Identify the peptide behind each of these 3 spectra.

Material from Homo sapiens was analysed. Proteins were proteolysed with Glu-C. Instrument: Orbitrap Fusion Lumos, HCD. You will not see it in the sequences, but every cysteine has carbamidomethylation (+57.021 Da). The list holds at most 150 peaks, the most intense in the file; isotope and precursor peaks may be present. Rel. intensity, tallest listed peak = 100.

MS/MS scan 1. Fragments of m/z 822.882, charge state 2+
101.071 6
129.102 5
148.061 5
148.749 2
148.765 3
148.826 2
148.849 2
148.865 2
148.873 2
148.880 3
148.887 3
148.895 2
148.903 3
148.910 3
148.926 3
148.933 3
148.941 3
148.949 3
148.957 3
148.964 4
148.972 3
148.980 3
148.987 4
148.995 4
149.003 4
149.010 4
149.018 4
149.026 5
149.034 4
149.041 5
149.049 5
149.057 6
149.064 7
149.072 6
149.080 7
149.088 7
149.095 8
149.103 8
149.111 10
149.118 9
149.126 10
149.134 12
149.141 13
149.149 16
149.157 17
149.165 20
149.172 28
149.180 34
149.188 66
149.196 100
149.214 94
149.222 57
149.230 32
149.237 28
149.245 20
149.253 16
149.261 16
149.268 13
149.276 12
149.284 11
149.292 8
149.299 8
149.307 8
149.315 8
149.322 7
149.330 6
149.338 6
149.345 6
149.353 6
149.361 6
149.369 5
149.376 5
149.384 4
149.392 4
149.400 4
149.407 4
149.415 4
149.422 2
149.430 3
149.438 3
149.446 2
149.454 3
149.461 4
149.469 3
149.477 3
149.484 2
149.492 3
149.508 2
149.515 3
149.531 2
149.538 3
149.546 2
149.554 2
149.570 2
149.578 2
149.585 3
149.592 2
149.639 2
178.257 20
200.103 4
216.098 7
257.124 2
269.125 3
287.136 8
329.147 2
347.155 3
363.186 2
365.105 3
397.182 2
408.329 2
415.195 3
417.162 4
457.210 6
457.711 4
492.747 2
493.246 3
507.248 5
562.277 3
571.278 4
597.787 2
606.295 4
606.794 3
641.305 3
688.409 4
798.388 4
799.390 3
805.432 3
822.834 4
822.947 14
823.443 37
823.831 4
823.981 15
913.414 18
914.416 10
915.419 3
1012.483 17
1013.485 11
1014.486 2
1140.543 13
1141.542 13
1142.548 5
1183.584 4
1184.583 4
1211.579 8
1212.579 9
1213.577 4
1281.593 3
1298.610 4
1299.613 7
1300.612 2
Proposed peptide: AGQARDAQDVQASQAE (0.90)
Identified fragments:
- y1, 148.061
- y3, 347.155
- b3, 257.124
- b8, 798.388
- b9, 913.414
- b9++, 457.210
- b10, 1012.483
- b11, 1140.543
- b12, 1211.579
- b12++, 606.295
- b13, 1298.610
- y3-H2O, 329.147
- y4-NH3, 417.162
- b13-NH3, 1281.593
- a2, 101.071
- a12, 1183.584
- b9++ isotope, 457.711
- b12++ isotope, 606.794
- b8 isotope, 799.390
- b9 isotope, 914.416
- b9 2nd isotope, 915.419
- b10 isotope, 1013.485
- b10 2nd isotope, 1014.486
- b11 isotope, 1141.542
- b11 2nd isotope, 1142.548
- a12 isotope, 1184.583
- b12 isotope, 1212.579
- b12 2nd isotope, 1213.577
- b13 isotope, 1299.613
- b13 2nd isotope, 1300.612

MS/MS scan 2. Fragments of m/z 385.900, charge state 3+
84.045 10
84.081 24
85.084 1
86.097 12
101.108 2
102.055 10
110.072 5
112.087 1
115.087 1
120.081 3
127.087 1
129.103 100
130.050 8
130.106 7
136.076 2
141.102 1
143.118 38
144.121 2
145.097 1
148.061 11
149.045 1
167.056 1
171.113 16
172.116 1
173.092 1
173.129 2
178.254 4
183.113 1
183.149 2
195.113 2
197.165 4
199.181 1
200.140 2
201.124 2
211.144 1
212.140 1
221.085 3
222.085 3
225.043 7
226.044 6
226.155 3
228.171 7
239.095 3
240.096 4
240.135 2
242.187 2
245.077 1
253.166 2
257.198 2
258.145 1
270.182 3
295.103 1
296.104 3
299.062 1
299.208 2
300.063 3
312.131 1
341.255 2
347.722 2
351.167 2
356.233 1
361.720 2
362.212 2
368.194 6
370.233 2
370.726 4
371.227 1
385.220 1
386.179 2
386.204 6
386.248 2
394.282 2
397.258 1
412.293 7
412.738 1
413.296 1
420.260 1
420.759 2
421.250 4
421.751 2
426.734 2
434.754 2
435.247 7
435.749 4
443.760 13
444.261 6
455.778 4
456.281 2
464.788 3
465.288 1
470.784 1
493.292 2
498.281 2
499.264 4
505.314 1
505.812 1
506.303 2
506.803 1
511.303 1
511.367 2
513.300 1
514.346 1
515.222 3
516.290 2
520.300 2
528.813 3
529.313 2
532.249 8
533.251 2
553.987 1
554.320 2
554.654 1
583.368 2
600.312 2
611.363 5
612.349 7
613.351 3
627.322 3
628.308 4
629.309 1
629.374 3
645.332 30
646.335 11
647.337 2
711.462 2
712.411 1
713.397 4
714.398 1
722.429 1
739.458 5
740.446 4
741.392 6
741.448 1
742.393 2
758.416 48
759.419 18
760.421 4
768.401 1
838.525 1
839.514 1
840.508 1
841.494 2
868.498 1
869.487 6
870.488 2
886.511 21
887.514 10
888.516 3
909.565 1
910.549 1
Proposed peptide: VAVKIIRNNE (0.99)
Identified fragments:
- y1, 148.061
- y4, 532.249
- y5, 645.332
- y6, 758.416
- y7, 886.511
- y7++, 443.760
- y8++, 493.292
- y9++, 528.813
- b2, 171.113
- b3, 270.182
- y1-H2O, 130.050
- y2-NH3, 245.077
- y4-NH3, 515.222
- y5-H2O, 627.322
- y5-NH3, 628.308
- y6-NH3, 741.392
- y7-H2O, 868.498
- y7-NH3, 869.487
- y7-H2O++, 434.754
- y7-NH3++, 435.247
- y9-NH3++, 520.300
- a2, 143.118
- a3, 242.187
- int VK, 228.171
- int AVK, 299.208
- int VKI, 341.255
- int AVKI, 412.293
- int IRNN, 498.281
- Imm-E-H2O, 84.045
- Imm-K-NH3, 84.081
- Imm-L/I, 86.097
- Imm-K, 101.108
- Imm-E, 102.055
- Imm-R-NH3, 112.087
- Imm-K-NH3 isotope, 85.084
- a2 isotope, 144.121
- b2 isotope, 172.116
- int AVKI isotope, 413.296
- y7-NH3++ isotope, 435.749
- y7++ isotope, 444.261
- y9++ isotope, 529.313
- y4 isotope, 533.251
- y5-NH3 isotope, 629.309
- y5 isotope, 646.335
- y5 2nd isotope, 647.337
- y6-NH3 isotope, 742.393
- y6 isotope, 759.419
- y6 2nd isotope, 760.421
- y7-NH3 isotope, 870.488
- y7 isotope, 887.514
- y7 2nd isotope, 888.516

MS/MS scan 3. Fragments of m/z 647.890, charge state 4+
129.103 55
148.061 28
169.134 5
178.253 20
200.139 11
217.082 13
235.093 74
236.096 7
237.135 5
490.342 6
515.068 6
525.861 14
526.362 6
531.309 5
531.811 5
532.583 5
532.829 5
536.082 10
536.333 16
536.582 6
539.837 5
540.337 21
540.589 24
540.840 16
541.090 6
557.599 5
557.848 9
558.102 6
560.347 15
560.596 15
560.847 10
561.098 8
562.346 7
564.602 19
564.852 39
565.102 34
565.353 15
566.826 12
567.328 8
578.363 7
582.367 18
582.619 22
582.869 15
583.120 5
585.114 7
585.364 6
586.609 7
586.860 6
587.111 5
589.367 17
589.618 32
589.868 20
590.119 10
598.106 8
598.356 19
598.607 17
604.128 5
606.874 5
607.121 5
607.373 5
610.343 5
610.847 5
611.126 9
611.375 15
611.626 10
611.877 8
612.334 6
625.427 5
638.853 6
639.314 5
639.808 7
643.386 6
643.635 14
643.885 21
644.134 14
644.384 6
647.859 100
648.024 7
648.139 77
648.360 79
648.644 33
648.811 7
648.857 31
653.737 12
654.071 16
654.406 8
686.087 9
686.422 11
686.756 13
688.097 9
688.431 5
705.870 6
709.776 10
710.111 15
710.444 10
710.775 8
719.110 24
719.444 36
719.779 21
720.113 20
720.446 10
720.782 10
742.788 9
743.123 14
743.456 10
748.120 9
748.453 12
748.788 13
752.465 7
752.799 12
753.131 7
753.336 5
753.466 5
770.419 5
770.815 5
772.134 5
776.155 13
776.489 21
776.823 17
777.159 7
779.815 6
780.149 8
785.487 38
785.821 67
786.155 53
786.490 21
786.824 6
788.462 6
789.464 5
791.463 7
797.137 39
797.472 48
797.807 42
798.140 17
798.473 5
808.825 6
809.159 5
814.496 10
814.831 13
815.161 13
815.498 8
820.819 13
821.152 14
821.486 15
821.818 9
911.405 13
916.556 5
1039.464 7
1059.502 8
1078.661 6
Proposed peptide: KAPVKKKAAKKAGGTPRKASGPPVSE (0.90)
Identified fragments:
- y1, 148.061
- y2, 235.093
- y15++, 705.870
- y24+++, 797.137
- y24++++, 598.106
- y25+++, 820.819
- b2, 200.139
- b10++, 525.861
- b12++, 625.427
- b23+++, 752.465
- b24+++, 785.487
- b25+++, 814.496
- y2-H2O, 217.082
- p-H2O++++, 643.386
- p-NH3++++, 643.635
- y2 isotope, 236.096
- b10++ isotope, 526.362
- y24++++ isotope, 598.356
- y24++++ 2nd isotope, 598.607
- p-NH3++++ isotope, 643.885
- p-NH3++++ 2nd isotope, 644.134
- p-NH3++++ 3rd isotope, 644.384
- b23+++ isotope, 752.799
- b23+++ 2nd isotope, 753.131
- b23+++ 3rd isotope, 753.466
- b24+++ isotope, 785.821
- b24+++ 2nd isotope, 786.155
- b24+++ 3rd isotope, 786.490
- y24+++ isotope, 797.472
- y24+++ 2nd isotope, 797.807
- y24+++ 3rd isotope, 798.140
- b25+++ isotope, 814.831
- b25+++ 2nd isotope, 815.161
- b25+++ 3rd isotope, 815.498
- y25+++ isotope, 821.152
- y25+++ 2nd isotope, 821.486
- y25+++ 3rd isotope, 821.818